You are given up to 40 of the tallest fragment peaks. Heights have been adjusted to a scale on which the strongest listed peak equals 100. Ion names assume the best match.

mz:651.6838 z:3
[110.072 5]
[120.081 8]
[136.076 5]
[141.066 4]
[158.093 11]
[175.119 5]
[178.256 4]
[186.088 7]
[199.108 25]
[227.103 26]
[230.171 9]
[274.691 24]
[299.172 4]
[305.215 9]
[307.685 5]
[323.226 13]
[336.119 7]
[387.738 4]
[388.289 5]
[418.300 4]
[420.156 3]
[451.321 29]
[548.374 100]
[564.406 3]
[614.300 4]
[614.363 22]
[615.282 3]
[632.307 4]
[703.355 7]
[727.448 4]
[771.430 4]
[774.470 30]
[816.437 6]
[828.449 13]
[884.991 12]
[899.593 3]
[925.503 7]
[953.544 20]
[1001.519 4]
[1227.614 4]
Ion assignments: 451.321 [y1], 548.374 [y2], 274.691 [y2^2+], 774.470 [y4], 387.738 [y4^2+], 420.156 [b4], 632.307 [b6], 141.066 [b2-CH4SO], 614.300 [b6-H2O], 615.282 [b6-NH3], 199.108 [PE-CO internal], 227.103 [PE internal], 336.119 [GYD internal], 136.076 [Imm-Y], 305.215 [tag ion]
Rank 1: GM[Oxidation]NTLVGYDLVPEPK[TMTpro] [medium, 80%]

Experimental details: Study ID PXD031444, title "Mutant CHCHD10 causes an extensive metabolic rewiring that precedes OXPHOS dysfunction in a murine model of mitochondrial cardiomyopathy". This one is from Mus musculus. Proteins were subjected to digestion with trypsin. MS instrument: Orbitrap Fusion Lumos | fragmentation: HCD.